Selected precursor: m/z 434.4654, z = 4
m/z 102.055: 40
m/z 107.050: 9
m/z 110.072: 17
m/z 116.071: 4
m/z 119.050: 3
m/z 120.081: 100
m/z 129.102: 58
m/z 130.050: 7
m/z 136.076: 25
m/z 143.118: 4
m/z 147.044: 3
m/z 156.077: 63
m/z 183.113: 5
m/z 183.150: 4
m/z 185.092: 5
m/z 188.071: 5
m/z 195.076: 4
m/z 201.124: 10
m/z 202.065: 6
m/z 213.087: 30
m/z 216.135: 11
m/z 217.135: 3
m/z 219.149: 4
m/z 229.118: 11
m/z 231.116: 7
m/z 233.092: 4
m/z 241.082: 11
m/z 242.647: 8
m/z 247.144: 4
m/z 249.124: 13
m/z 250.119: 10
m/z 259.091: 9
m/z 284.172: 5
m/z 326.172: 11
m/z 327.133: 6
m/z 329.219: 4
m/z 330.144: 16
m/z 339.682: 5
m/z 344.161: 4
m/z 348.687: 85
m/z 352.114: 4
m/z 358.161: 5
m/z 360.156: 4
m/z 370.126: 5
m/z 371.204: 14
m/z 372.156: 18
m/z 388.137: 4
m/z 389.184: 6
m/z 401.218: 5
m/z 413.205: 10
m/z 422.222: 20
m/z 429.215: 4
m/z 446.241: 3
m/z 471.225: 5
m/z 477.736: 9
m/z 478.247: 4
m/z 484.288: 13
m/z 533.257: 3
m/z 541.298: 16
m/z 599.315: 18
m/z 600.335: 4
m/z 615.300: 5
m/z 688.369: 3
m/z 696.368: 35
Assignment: NYKVEEEFPDLSKH, high
Mods: none
Chemical formula: C78H115N19O26
Calculated mass: 1733.8261 Da
Error: +3.7 ppm
Intensity explained: 73%
Cleavages seen: 7 of 13
Residues the ladder does not order: N1-E7
Fragment assignments:
- 120.081: imm. F
- 348.687: y6^2+
- 156.077: y1
- 102.055: imm. E
- 696.368: y6
- 213.087: internal-PD
- 136.076: imm. Y
- 422.222: y7^2+
- 599.315: y5
- 110.072: imm. H
- 541.298: internal-PDLSK
- 371.204: y3
- 484.288: y4
- 216.135: internal-SK
- 326.172: internal-PDL
- 229.118: internal-VE
- 241.082: internal-EE-H2O
- 250.119: a2
- 201.124: internal-LS
- 413.205: internal-PDLS
- 477.736: y8-H2O^2+
- 259.091: internal-EE
- 242.647: y4^2+
- 389.184: b3-NH3
- 185.092: internal-PD-CO
- 339.682: y6-H2O^2+
- 284.172: y2
- 183.113: internal-LS-H2O
- 370.126: internal-EEE-H2O
- 358.161: internal-VEE
- 329.219: internal-LSK
- 388.137: internal-EEE
- 360.156: internal-FPD

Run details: The sample material stems from Siniperca chuatsi. Keep in mind that nobody digested this sample with a protease before measuring it. Acquired on Q Exactive HF with HCD.